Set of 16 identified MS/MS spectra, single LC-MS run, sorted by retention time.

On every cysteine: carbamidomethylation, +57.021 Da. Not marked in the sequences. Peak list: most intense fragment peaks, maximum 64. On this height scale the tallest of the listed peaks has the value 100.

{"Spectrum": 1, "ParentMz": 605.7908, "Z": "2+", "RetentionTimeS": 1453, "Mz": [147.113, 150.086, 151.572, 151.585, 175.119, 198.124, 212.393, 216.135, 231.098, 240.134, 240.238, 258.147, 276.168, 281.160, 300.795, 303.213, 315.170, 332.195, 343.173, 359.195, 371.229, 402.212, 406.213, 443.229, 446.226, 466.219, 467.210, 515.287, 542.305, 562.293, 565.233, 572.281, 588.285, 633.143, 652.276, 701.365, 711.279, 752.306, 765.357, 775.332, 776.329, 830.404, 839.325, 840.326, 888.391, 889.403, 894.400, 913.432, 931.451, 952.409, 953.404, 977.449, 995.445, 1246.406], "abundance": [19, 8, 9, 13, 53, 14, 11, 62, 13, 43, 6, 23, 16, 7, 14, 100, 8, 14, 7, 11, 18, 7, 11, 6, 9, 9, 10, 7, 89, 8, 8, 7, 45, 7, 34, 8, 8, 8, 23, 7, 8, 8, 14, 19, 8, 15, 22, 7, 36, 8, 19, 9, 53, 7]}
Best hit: SKTEISEM(+15.99)NR
Confidence in the match: secure
Modified residues: oxidation on M8
Cleavages seen: 5 of 9
Interpreted peaks: 175.119: y1 | 198.124: b2-H2O | 216.135: b2 | 359.195: int. KTE | 446.226: b4 | 652.276: y5 | 765.357: y6 | 830.404: y7-CH4SO | 894.400: y7 | 931.451: y8-CH4SO | 995.445: y8

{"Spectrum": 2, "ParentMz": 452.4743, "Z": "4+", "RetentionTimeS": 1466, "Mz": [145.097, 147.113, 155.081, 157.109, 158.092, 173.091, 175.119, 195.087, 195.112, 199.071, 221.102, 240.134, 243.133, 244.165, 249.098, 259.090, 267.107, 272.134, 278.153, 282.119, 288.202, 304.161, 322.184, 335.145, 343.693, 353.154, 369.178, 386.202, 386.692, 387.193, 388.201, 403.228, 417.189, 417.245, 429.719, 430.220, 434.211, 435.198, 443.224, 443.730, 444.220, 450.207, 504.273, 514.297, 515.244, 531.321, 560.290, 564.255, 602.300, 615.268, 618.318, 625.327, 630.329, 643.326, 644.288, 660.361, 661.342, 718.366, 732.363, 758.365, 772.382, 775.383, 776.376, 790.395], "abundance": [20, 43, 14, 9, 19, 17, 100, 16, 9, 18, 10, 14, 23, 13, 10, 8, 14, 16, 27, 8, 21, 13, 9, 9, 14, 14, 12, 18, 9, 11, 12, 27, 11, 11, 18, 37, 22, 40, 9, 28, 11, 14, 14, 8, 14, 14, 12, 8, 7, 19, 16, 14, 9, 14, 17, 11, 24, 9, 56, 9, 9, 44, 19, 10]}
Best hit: GHSAPPGGPGPHQQQAGAR
Confidence in the match: probable
Modified residues: none
Cleavages seen: 8 of 18
From protein: Similar to RIKEN cDNA 2010107G23 (Predicted), isoform CRA_a (Fam241b, F7EPJ6)
Species: Rattus norvegicus
Interpreted peaks: 157.109: y1-H2O | 158.092: y1-NH3 | 175.119: y1 | 195.087: b2 | 282.119: b3 | 335.145: b4-H2O | 353.154: b4 | 450.207: b5 | 602.300: y12^2+ | 630.329: y6 | 758.365: b9

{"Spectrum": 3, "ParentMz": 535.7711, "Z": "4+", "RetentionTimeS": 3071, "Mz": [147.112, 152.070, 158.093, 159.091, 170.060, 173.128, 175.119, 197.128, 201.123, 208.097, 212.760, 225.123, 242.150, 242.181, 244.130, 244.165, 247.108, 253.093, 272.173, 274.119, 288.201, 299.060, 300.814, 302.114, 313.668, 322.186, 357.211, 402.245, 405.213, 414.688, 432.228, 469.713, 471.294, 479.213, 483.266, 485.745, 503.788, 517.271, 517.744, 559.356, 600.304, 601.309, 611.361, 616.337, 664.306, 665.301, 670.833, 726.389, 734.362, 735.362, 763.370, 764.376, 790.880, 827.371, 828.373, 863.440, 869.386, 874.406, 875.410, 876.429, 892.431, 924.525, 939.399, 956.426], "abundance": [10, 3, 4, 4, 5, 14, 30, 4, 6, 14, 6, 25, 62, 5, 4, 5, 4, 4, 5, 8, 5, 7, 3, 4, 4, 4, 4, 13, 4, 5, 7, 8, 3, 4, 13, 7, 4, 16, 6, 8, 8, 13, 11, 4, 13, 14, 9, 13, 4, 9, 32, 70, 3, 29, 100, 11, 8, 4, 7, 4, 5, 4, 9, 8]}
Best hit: LKDWQEGGYTVHDKPNPR
Confidence in the match: secure
Modified residues: none
Cleavages seen: 9 of 17
From protein: Long-chain-fatty-acid--CoA ligase 4 (Acsl4, O35547)
Species: Rattus norvegicus
Interpreted peaks: 158.093: y1-NH3 | 159.091: W immonium | 175.119: y1 | 272.173: y2 | 357.211: b3 | 432.228: y7^2+ | 483.266: y4 | 611.361: y5 | 670.833: y12^2+ | 726.389: y6 | 735.362: y13^2+ | 790.880: y14-NH3^2+ | 863.440: y7 | 892.431: y15^2+

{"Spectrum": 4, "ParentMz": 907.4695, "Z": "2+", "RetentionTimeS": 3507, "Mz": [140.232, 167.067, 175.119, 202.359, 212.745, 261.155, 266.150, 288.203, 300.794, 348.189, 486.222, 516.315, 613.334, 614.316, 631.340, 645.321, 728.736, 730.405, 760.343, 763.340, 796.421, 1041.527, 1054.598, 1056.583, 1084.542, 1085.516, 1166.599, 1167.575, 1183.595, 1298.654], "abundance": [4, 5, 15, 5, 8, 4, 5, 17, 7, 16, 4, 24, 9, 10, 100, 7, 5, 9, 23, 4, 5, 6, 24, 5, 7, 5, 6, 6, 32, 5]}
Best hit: AASGTKEDPNLVPSVSNK
Confidence in the match: probable
Modified residues: none
Cleavages seen: 8 of 17
From protein: Cytochrome c oxidase subunit 5B, mitochondrial (Cox5b, P12075)
Species: Rattus norvegicus
Interpreted peaks: 261.155: y2 | 348.189: y3 | 486.222: b10^2+ | 613.334: y6-H2O | 614.316: y6-NH3 | 631.340: y6 | 645.321: b7 | 730.405: y7 | 760.343: b8 | 1054.598: y10 | 1084.542: b11 | 1183.595: b12 | 1298.654: y12

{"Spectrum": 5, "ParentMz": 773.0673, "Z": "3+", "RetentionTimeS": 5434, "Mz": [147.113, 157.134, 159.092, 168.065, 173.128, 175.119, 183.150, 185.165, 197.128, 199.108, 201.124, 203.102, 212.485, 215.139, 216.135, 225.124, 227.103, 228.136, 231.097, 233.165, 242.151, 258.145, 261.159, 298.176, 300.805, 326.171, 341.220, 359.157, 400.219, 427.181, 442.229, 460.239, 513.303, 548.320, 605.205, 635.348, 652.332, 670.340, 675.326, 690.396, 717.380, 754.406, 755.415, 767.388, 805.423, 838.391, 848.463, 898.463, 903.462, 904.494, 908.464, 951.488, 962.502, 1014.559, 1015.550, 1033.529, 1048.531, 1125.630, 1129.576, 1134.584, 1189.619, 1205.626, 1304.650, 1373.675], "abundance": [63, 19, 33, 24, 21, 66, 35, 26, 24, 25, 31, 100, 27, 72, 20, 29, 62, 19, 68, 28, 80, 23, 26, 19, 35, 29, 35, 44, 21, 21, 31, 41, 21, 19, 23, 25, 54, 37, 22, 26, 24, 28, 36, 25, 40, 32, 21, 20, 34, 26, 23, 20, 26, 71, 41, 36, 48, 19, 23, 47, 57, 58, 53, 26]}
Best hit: TEQYVELHKGEVVDVM(+15.99)VIGR
Confidence in the match: probable
Modified residues: oxidation on M16
Cleavages seen: 7 of 19
From protein: Gephyrin (Gphn, Q03555)
Species: Rattus norvegicus
Interpreted peaks: 175.119: y1 | 203.102: a2 | 231.097: b2 | 359.157: b3 | 690.396: y6 | 767.388: p-NH3^3+ | 805.423: y7 | 904.494: y8 | 1125.630: y11-CH4SO | 1189.619: y11

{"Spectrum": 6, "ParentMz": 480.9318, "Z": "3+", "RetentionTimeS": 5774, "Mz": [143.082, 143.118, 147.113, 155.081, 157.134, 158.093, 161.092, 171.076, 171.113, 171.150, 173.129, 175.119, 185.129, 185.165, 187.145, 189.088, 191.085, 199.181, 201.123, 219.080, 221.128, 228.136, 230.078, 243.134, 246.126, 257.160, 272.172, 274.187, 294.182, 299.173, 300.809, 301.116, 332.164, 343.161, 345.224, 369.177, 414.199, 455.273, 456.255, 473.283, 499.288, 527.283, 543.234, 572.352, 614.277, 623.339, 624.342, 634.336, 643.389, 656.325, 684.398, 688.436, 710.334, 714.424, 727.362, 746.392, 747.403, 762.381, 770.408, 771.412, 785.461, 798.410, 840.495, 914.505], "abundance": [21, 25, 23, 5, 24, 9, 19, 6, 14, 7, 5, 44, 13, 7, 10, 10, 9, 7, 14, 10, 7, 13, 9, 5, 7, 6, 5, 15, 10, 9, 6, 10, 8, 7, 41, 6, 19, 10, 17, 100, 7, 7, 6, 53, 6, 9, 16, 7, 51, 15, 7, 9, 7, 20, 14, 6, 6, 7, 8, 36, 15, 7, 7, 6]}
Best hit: LANDIEAAAVQAVR
Confidence in the match: secure
Modified residues: none
Cleavages seen: 12 of 13
From protein: GDH/6PGL endoplasmic bifunctional protein (H6pd, A6IUC4)
Species: Rattus norvegicus
Interpreted peaks: 143.082: int. AA | 143.118: int. AV-CO | 157.134: a2 | 158.093: y1-NH3 | 171.113: int. AV | 175.119: y1 | 185.129: b2 | 228.136: int. VQ | 230.078: int. ND | 243.134: int. IE | 257.160: y2-NH3 | 274.187: y2 | 299.173: b3 | 301.116: int. AND | 343.161: int. NDI | 345.224: y3 | 414.199: b4 | 455.273: y4-H2O | 456.255: y4-NH3 | 473.283: y4 | 499.288: a5 | 527.283: b5 | 572.352: y5 | 643.389: y6 | 656.325: b6 | 710.334: b7-NH3 | 714.424: y7 | 727.362: b7 | 785.461: y8 | 914.505: y9

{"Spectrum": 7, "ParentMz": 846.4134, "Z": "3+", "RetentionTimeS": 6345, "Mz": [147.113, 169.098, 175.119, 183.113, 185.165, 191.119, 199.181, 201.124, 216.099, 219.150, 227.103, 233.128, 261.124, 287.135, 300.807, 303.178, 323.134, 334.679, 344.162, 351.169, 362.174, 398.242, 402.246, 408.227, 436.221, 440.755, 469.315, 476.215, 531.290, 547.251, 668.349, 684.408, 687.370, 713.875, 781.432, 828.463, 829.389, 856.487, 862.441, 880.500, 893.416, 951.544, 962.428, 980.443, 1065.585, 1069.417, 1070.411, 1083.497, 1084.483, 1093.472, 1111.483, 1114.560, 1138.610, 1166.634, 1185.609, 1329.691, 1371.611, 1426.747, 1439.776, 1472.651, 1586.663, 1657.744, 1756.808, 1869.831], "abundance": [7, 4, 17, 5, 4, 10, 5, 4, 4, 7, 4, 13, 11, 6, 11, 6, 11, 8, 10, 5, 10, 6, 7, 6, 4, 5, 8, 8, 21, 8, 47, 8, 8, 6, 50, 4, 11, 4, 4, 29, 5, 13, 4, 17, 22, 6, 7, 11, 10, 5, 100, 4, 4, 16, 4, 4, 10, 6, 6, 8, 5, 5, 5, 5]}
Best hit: (-17.03)-QPNLADRDSMPYTNAVIHEVQR
Confidence in the match: secure
Modified residues: cyclisation to pyroglutamate on the N-terminus
Cleavages seen: 16 of 21
Interpreted peaks: 175.119: y1 | 216.099: int. TN | 233.128: int. PY-CO | 261.124: int. PY | 287.135: int. TNA | 303.178: y2 | 323.134: b3 | 334.679: y5^2+ | 344.162: int. PYT-H2O | 362.174: int. PYT | 398.242: int. NAVI | 402.246: y3 | 408.227: a4 | 436.221: b4 | 440.755: y7^2+ | 476.215: int. PYTN | 531.290: y4 | 547.251: b10-H2O^2+ | 668.349: y5 | 713.875: y12^2+ | 781.432: y6 | 880.500: y7 | 893.416: b8 | 951.544: y8 | 962.428: b9-H2O | 980.443: b9 | 1065.585: y9 | 1083.497: a10 | 1093.472: b10-H2O | 1111.483: b10 | 1166.634: y10 | 1329.691: y11 | 1371.611: b12 | 1426.747: y12 | 1472.651: b13 | 1657.744: b15 | 1756.808: b16

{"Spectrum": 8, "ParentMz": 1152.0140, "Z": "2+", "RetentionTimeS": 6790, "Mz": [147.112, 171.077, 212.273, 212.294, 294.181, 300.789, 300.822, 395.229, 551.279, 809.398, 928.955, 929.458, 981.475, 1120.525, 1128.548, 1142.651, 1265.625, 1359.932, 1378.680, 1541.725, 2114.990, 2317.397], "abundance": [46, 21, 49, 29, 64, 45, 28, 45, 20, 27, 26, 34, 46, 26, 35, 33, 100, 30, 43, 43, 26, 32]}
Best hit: ESDDPM(+15.99)AYIHFTAEGEVTFK
Confidence in the match: probable
Modified residues: oxidation on M6
Cleavages seen: 9 of 19
From protein: Endoplasmin (Hsp90b1, Q66HD0)
Species: Rattus norvegicus
Interpreted peaks: 147.112: y1 | 294.181: y2 | 395.229: y3 | 809.398: y7 | 928.955: y16^2+ | 929.458: y16^2+ isotope | 981.475: y9 | 1128.548: y10 | 1265.625: y11 | 1378.680: y12

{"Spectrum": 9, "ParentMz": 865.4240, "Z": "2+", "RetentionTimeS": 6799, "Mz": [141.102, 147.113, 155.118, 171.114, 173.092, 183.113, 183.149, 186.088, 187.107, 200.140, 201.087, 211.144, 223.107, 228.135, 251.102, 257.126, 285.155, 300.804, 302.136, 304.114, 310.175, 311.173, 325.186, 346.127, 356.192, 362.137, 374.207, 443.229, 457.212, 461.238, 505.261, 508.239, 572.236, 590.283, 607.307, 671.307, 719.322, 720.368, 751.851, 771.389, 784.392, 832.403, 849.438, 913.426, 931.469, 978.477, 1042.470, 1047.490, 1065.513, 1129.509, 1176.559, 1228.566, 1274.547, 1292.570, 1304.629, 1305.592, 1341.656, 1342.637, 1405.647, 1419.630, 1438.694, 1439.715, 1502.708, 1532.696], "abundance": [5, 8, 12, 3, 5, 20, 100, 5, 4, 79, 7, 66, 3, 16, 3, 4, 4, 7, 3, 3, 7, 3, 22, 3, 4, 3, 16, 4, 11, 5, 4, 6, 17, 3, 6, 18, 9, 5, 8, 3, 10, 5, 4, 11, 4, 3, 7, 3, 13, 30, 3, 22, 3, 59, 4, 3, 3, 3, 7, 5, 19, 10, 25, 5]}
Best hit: NLPIYSEEIVDM(+15.99)YK
Confidence in the match: secure
Modified residues: oxidation on M12
Cleavages seen: 12 of 13
From protein: Myosin-9 (Myh9, Q62812)
Species: Rattus norvegicus
Interpreted peaks: 147.113: y1 | 183.149: int. LP-CO | 200.140: a2 | 211.144: int. LP | 223.107: int. YS-CO | 228.135: b2 | 251.102: int. YS | 310.175: y2 | 325.186: b3 | 346.127: int. SEE | 362.137: int. VDM(+15.99) | 374.207: int. PIY | 457.212: y3 | 461.238: int. PIYS | 508.239: y4-CH4SO | 572.236: y4 | 590.283: int. PIYSE | 607.307: y5-CH4SO | 671.307: y5 | 719.322: int. PIYSEE | 751.851: y12^2+ | 784.392: y6 | 849.438: y7-CH4SO | 913.426: y7 | 978.477: y8-CH4SO | 1042.470: y8 | 1065.513: y9-CH4SO | 1129.509: y9 | 1228.566: y10-CH4SO | 1274.547: y10-H2O | 1292.570: y10 | 1341.656: y11-CH4SO | 1405.647: y11 | 1502.708: y12

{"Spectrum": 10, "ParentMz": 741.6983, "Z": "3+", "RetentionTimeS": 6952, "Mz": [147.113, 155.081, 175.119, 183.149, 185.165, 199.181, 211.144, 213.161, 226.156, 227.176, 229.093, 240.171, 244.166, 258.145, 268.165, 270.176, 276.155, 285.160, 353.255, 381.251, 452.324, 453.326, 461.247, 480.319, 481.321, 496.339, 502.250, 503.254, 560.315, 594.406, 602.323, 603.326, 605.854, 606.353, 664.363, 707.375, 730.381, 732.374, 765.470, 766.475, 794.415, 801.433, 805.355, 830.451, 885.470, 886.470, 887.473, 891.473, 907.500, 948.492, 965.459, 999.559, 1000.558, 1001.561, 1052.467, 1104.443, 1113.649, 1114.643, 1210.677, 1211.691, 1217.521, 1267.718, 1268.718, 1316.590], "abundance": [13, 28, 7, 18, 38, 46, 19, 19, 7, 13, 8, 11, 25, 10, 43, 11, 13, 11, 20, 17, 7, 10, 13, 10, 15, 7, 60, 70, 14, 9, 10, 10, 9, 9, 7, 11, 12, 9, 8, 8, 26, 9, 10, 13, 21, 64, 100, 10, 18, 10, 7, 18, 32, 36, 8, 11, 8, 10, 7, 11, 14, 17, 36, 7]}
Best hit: SDPSRETDDTLVLSFVGQTR
Confidence in the match: probable
Modified residues: none
Cleavages seen: 7 of 19
From protein: Damage-specific DNA binding protein 1 (Ddb1, A0ABK0LHY0)
Species: Rattus norvegicus
Interpreted peaks: 175.119: y1 | 461.247: y4 | 560.315: y5 | 794.415: y7 | 907.500: y8 | 965.459: b18-H2O^2+ | 1104.443: b10 | 1217.521: b11 | 1316.590: b12

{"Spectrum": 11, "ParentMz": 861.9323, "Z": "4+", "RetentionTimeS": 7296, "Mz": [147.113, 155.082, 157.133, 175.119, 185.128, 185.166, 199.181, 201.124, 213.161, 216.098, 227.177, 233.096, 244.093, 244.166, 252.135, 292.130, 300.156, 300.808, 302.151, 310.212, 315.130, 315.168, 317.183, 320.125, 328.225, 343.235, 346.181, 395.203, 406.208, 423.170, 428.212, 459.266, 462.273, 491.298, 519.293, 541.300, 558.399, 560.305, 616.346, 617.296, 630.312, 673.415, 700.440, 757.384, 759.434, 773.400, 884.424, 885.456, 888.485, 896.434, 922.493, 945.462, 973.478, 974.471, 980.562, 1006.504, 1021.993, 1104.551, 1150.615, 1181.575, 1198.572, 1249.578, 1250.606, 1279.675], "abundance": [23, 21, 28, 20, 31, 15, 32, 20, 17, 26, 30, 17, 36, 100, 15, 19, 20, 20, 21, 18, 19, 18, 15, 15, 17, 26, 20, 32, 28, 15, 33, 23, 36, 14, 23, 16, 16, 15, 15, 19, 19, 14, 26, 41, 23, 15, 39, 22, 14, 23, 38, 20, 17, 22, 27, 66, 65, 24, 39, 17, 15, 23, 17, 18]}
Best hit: QYMPPPGLPGPPGLPGPPGPPGHPHFASSIDYGR
Confidence in the match: probable
Modified residues: none
Cleavages seen: 10 of 33
From protein: Inter alpha-trypsin inhibitor, heavy chain 4 (Itih4, F7EYF5)
Species: Rattus norvegicus
Interpreted peaks: 175.119: y1 | 292.130: b2 | 395.203: y3 | 423.170: b3 | 630.312: y18^3+ | 884.424: b8 | 896.434: y17^2+ | 973.478: y19^2+ | 1021.993: y20^2+ | 1249.578: y11

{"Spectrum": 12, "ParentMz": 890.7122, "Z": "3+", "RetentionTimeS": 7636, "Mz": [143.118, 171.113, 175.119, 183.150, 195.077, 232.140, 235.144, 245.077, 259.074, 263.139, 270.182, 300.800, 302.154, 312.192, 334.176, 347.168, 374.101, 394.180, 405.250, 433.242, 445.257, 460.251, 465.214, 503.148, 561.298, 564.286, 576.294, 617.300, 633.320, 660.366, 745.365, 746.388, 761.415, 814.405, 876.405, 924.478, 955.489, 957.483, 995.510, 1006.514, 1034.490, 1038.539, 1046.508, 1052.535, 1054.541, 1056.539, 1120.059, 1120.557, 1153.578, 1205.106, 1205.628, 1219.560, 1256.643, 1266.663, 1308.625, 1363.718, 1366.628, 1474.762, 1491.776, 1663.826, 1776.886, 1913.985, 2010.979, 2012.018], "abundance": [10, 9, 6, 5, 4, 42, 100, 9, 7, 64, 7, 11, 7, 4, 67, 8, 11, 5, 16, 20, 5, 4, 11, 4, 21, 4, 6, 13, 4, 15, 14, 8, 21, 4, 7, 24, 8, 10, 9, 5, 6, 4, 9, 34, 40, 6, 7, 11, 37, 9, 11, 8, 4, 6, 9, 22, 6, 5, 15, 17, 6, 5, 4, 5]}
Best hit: (-17.03)-QM(+15.99)DESSFTMTFFGQGYSHGVSAEK
Confidence in the match: probable
Modified residues: cyclisation to pyroglutamate on the N-terminus and oxidation on M2
Cleavages seen: 7 of 23
From protein: Saccharopine dehydrogenase-like oxidoreductase (Sccpdh, Q6AY30)
Species: Rattus norvegicus
Interpreted peaks: 195.077: b2-CH4SO | 259.074: b2 | 374.101: b3 | 503.148: b4 | 814.405: y8 | 1034.490: y10 | 1219.560: y12 | 1366.628: y13
Another precursor seems to contribute: YVAVMPPHIGDQPLTGAYTVTLDGR, 3+, precursor 891.12. Ions: 175.119: y1 | 232.140: y2 | 263.139: b2 | 334.176: b3 | 347.168: y3 | 433.242: b4 | 460.251: y4 | 561.298: y5 | 564.286: b5 | 660.366: y6 | 761.415: y7 | 924.478: y8 | 995.510: y9 | 1052.535: y10 | 1153.578: y11 | 1266.663: y12 | 1363.718: y13 | 1491.776: y14 | 1663.826: y16

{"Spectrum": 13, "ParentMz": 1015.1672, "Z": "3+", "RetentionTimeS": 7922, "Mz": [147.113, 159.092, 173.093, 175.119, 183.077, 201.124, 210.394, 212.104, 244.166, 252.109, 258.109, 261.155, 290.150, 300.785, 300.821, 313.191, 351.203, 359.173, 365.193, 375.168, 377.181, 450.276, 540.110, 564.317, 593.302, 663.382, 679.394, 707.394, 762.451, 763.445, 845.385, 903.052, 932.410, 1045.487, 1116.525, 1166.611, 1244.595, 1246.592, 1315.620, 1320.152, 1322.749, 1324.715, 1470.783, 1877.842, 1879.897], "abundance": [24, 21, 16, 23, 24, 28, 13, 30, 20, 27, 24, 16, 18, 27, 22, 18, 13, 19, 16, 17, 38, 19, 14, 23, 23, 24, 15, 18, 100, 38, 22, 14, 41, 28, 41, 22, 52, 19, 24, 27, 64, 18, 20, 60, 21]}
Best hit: EAGFPPGVVNVVPGYGSTAGAAISSHMDIDK
Confidence in the match: probable
Modified residues: none
Cleavages seen: 10 of 30
From protein: Aldehyde dehydrogenase, cytosolic 1 (Aldh1a7, P13601)
Species: Rattus norvegicus
Interpreted peaks: 147.113: y1 | 173.093: a2 | 183.077: b2-H2O | 258.109: b3 | 351.203: int. PPGV | 845.385: y7 | 932.410: y8 | 1045.487: y9 | 1116.525: y10 | 1166.611: b12 | 1244.595: y12 | 1315.620: y13 | 1320.152: y27^2+ | 1877.842: y19

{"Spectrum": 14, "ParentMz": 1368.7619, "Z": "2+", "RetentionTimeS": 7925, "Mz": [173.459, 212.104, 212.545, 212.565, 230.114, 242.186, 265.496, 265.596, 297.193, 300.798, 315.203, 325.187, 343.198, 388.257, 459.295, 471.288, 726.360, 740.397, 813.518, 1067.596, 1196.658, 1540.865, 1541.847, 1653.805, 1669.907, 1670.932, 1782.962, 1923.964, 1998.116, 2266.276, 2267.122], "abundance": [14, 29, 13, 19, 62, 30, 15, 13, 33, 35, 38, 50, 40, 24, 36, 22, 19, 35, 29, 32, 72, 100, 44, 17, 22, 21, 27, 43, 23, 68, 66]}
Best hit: AGTLKPGDTIIEPTSGNTGIGLALAAAVK
Confidence in the match: probable
Modified residues: none
Cleavages seen: 10 of 28
From protein: Cystathionine beta-synthase (Cbs, P32232)
Species: Rattus norvegicus
Interpreted peaks: 212.104: b3-H2O | 230.114: b3 | 242.186: int. LK | 315.203: a4 | 325.187: b4-H2O | 343.198: b4 | 388.257: y4 | 459.295: y5 | 471.288: b5 | 740.397: b8 | 813.518: y9 | 1067.596: b11 | 1196.658: b12 | 1540.865: y17 | 1669.907: y18 | 1782.962: y19 | 1923.964: b20

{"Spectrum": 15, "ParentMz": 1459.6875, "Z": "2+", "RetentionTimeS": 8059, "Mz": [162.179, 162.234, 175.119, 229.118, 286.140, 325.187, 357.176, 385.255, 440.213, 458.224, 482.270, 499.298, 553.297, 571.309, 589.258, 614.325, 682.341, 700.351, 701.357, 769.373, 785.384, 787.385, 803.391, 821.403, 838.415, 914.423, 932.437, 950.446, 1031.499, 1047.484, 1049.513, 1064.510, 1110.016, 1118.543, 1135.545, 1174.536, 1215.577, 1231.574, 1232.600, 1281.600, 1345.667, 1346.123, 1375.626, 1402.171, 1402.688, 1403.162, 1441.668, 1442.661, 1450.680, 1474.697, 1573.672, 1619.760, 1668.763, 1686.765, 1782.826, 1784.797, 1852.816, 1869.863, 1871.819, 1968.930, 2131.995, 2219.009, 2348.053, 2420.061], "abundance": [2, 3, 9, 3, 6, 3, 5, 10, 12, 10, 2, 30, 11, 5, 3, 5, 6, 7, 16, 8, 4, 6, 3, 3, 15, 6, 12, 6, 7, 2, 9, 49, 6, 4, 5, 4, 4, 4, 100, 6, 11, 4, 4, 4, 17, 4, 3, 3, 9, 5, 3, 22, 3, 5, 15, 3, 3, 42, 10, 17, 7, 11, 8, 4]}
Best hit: DLGATIESYVSYCGGLPAPEHSDNPLR
Confidence in the match: secure
Modified residues: only the fixed ones
Cleavages seen: 22 of 26
Interpreted peaks: 175.119: y1 | 229.118: b2 | 286.140: b3 | 325.187: int. NPL | 357.176: b4 | 385.255: y3 | 440.213: b5-H2O | 458.224: b5 | 482.270: y4-NH3 | 499.298: y4 | 553.297: b6-H2O | 571.309: b6 | 614.325: y5 | 682.341: b7-H2O | 700.351: b7 | 701.357: y6 | 769.373: b8-H2O | 787.385: b8 | 838.415: y7 | 932.437: b9-H2O | 950.446: b9 | 1031.499: b10-H2O | 1047.484: y9-NH3 | 1049.513: b10 | 1064.510: y9 | 1110.016: y20^2+ | 1118.543: b11-H2O | 1135.545: y10 | 1174.536: y21^2+ | 1215.577: y11-NH3 | 1232.600: y11 | 1281.600: y23^2+ | 1402.171: y26^2+ | 1450.680: p-H2O^2+ | 1573.672: b15 | 1619.760: y15 | 1668.763: b16-H2O | 1686.765: b16 | 1782.826: y16 | 1852.816: y17-NH3 | 1869.863: y17 | 1968.930: y18 | 2131.995: y19 | 2219.009: y20 | 2348.053: y21 | 2420.061: b23

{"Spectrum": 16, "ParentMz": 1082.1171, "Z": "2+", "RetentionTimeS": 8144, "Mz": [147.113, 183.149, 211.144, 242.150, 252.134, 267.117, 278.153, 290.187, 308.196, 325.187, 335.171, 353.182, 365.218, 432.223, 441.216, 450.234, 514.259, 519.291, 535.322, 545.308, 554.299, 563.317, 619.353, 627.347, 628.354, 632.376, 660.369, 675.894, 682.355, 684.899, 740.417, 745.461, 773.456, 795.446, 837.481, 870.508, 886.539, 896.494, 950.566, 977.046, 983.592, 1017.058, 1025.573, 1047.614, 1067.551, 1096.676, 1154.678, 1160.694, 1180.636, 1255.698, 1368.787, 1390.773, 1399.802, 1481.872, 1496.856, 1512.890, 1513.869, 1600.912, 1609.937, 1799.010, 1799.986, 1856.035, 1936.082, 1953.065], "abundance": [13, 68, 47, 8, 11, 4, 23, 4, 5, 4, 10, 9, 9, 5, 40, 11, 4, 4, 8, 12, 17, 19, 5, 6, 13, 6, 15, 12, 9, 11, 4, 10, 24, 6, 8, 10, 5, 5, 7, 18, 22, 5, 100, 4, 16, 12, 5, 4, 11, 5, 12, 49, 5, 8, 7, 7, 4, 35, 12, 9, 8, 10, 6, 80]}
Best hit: LPPGPTPLPIIGNTLQIYMK
Confidence in the match: secure
Modified residues: none
Cleavages seen: 17 of 19
From protein: Cytochrome P450 2C11 (Cyp2c11, P08683)
Species: Rattus norvegicus
Interpreted peaks: 147.113: y1 | 183.149: a2 | 211.144: b2 | 242.150: int. LQ | 252.134: int. PPG | 278.153: y2 | 290.187: b3-H2O | 308.196: b3 | 353.182: int. PGPT | 365.218: b4 | 441.216: y3 | 450.234: int. PPGPT | 535.322: a6 | 545.308: b6-H2O | 554.299: y4 | 563.317: b6 | 632.376: a7 | 660.369: b7 | 682.355: y5 | 745.461: a8 | 773.456: b8 | 795.446: y6 | 870.508: b9 | 896.494: y7 | 977.046: y18^2+ | 983.592: b10 | 1017.058: y19-NH3^2+ | 1025.573: y19^2+ | 1067.551: y9 | 1096.676: b11 | 1180.636: y10 | 1368.787: b14 | 1390.773: y12 | 1481.872: b15 | 1600.912: y14 | 1609.937: b16 | 1799.010: y16 | 1856.035: y17

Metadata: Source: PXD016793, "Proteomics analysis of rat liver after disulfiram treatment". The sample comes from Rattus norvegicus. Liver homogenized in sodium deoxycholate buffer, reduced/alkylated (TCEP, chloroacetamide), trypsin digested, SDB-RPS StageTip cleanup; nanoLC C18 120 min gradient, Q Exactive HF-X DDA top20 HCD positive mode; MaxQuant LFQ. Sample details: strain: Sprague-Dawley; material: liver; treatment: disulfiram; dose: 100 mg/kg body weight; medium: standard diet; time: 12 weeks. Proteolysis was carried out with trypsin. Fragmentation | HCD.